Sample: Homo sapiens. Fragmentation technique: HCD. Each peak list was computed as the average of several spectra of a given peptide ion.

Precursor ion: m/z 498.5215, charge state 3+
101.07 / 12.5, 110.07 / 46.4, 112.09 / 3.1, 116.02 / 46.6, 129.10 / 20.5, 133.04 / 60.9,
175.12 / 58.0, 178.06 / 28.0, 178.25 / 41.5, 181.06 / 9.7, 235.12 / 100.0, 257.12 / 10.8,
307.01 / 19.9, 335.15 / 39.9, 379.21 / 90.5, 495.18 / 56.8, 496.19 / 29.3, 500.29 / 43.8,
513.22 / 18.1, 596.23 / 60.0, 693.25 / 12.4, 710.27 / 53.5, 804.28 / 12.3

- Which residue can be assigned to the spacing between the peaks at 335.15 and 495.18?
  The spacing comes out at 160.03. That corresponds to cysteine (C) with carbamidomethylation, residue mass 160.03.

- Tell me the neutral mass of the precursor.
  The expression (m/z − 1.00728) × 3 evaluates to 1492.543 Da.

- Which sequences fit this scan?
  HPTC(cam)C(cam)QNTC(cam)C(cam)R (prob. 99%)

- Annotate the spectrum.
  [(175.12, "y(1)"), (335.15, "y(2)"), (495.18, "y(3)"), (596.23, "y(4)"), (710.27, "y(5)"), (235.12, "b(2)"), (496.19, "b(4)"), (693.25, "y(5)-NH3"), (101.07, "Q immonium"), (110.07, "H immonium"), (112.09, "R-NH3 immonium"), (133.04, "C(cam) immonium")]